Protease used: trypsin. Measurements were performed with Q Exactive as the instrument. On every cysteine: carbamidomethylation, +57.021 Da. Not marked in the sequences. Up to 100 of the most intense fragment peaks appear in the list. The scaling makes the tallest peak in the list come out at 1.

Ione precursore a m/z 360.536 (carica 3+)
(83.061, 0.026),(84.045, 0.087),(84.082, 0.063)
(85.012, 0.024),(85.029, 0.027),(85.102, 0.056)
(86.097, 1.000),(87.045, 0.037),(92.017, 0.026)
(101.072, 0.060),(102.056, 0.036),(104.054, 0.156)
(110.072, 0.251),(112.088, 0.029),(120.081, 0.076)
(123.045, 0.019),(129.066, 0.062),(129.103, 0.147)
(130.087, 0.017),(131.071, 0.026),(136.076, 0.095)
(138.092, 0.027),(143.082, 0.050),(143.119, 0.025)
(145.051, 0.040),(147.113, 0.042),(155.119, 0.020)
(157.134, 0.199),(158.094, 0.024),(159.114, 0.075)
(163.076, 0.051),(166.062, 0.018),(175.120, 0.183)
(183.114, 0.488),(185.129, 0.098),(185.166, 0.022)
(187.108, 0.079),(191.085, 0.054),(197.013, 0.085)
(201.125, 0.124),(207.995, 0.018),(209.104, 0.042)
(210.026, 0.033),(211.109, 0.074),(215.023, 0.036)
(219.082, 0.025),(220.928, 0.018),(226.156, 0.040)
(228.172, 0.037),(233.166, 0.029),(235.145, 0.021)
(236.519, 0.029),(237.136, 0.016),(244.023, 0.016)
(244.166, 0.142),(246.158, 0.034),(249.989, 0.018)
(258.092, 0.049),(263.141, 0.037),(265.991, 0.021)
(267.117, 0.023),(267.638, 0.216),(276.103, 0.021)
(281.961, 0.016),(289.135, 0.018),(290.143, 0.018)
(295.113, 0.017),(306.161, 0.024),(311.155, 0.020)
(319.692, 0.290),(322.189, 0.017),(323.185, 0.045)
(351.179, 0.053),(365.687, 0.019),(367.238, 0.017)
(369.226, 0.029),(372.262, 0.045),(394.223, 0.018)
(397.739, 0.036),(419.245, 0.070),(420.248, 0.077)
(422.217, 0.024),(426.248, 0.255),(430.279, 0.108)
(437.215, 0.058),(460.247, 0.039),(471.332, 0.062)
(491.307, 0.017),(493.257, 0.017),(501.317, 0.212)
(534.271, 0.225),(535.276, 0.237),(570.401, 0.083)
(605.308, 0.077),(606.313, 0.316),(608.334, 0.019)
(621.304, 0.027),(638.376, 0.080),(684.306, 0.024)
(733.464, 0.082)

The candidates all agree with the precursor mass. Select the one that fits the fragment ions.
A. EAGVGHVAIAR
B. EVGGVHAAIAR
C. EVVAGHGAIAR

B, which is EVGGVHAAIAR.

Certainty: secure
Identified fragments:
Imm-E-H2O: 84.045
Imm-L/I: 86.097
a1: 102.056
Imm-H: 110.072
Imm-R-NH3: 112.088
y1-NH3: 158.094
y1: 175.120
a2: 201.125
b2-H2O: 211.109
y2: 246.158
y6 2+: 319.692
GGVH internal: 351.179
y7 2+: 369.226
y8 2+: 397.739
y9 2+: 426.248
y4: 430.279
y5: 501.317
y6: 638.376